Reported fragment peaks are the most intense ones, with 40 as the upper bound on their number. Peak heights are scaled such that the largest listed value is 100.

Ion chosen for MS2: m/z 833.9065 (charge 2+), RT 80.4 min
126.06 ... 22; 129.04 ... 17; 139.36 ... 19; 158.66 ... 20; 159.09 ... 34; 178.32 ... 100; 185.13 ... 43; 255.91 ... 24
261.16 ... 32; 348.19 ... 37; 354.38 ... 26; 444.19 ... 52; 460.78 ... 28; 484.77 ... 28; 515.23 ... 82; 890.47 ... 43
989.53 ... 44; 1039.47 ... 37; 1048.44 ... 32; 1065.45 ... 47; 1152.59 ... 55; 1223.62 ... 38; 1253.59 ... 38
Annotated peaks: {"b4": 515.23, "y11": 1152.59, "b3": 444.19, "y10": 989.53, "y9": 890.47, "y12": 1223.62, "y4": 348.19, "Imm-W": 159.09}
Ranking:
1. [+42.0106]-SWQAYVDTNLVGSGK | fairly high
Modifications: acetylation on the N-terminus
Elemental formula: C74H111N19O25
Precursor mass error: -0.8 ppm
Matched intensity: 43%
Bonds covered: 5 of 14
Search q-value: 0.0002
Neutral mass: 1665.798 Da
Order taken from the database: S1-Q3, D7-V11, G12-K15

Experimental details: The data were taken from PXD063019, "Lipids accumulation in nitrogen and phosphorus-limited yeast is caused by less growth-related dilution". Organisms in this study: Yarrowia lipolytica and Rhodotorula toruloides. Recorded for this sample: strain: IFO0880; material: cells; method: label-free data-dependent acquisition, Orbitrap Fusion Lumos. Protease for the digest: trypsin. Fragmentation was done with HCD.